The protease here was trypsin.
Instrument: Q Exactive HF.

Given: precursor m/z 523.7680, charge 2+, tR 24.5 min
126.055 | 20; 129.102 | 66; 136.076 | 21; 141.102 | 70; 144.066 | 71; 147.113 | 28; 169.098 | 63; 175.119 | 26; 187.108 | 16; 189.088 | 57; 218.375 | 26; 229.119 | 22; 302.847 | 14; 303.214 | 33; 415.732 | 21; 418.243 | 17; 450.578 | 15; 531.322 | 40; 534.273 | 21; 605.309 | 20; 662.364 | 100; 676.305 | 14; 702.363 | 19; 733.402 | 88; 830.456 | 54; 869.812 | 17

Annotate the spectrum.
147.113 y1 +K, 303.214 y2 +R, 418.243 y3 +D, 531.322 y4 +I, 662.364 y5 +M, 733.402 y6 +A, 830.456 y7 +P, 415.732 y7++, 129.102 y1-H2O, 189.088 a2, 141.102 int. PA-CO, 169.098 int. PA, 229.119 int. ID

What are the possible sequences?
DTPAMIDRK
Certainty: secure
Lower-ranked matches: nothing close

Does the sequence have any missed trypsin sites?
Cleavage was missed after R8, for a total of 1.

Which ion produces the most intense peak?
The peak at m/z 662.364 is y5: the last 5 residues (MIDRK), charge 1+.

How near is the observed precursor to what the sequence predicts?
Error in ppm: -1.1 (calculated m/z 523.7686).

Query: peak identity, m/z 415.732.
At m/z 415.732 the ion is y7++, which denotes the last 7 residues (PAMIDRK), charge 2+.